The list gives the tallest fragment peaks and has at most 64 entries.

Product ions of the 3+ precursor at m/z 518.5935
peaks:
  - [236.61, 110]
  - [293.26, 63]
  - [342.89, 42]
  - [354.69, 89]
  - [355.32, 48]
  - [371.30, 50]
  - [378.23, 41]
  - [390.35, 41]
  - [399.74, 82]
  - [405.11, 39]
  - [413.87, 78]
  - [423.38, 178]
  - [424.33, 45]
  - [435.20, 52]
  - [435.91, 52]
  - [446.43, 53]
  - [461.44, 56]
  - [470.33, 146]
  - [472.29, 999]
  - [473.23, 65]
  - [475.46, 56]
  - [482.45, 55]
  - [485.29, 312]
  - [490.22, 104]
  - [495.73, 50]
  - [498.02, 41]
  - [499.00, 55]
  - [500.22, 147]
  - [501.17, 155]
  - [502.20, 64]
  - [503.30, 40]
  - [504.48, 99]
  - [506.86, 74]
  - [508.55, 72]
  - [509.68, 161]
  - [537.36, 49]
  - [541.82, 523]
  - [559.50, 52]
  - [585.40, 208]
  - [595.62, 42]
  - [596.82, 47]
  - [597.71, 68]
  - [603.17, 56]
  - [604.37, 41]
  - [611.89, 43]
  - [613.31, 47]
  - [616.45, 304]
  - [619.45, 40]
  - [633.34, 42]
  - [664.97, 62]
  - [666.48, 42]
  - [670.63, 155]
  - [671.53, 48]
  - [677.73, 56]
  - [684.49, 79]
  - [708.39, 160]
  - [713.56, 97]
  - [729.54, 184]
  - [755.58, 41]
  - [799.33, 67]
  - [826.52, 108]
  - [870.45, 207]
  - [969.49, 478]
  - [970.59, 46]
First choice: FMEDYLAVLPAER 0.90
PTMs: none | Chemical formula: C71H108N16O21S | Bonds covered: 4 of 12 | Source protein: Sugar (Pentulose or hexulose) kinase (SAMN02745229_00879, A0A1M5V5E9) | Protein positions: 511-523 | Species: Butyrivibrio fibrisolvens | Residues whose order the peaks leave open: F1-L6, P10-R13
Annotation:
| m/z | ion |
|---|---|
| 472.29 | y4 |
| 541.82 | b9(2+) |
| 969.49 | b8 |
| 485.29 | b8(2+) |
| 585.40 | y5 |
| 870.45 | b7 |
| 236.61 | y4(2+) |
| 684.49 | y6 |
| 799.33 | b6 |
| 473.23 | y4 13C |
| 293.26 | y5(2+) |
| 970.59 | b8 13C |
| 342.89 | y6(2+) |
| 666.48 | y6-H2O |
| 755.58 | y7 |

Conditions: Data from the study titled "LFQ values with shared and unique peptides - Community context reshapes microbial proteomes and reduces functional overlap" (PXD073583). Cell pellets sonicated, proteins separated by SDS-PAGE with in-gel digestion, or S-Trap plus basic pH reversed-phase fractionation for pairwise pellets; supernatants enriched with StrataClean beads then gel. C18 nanoLC, CID data-dependent MS/MS on LTQ Orbitrap, Velos Pro or Elite. Sample details: medium: YCFA medium. Protease: trypsin. Which fragmentation method? CID. The fragment scans are low resolution (about ±0.5 m/z).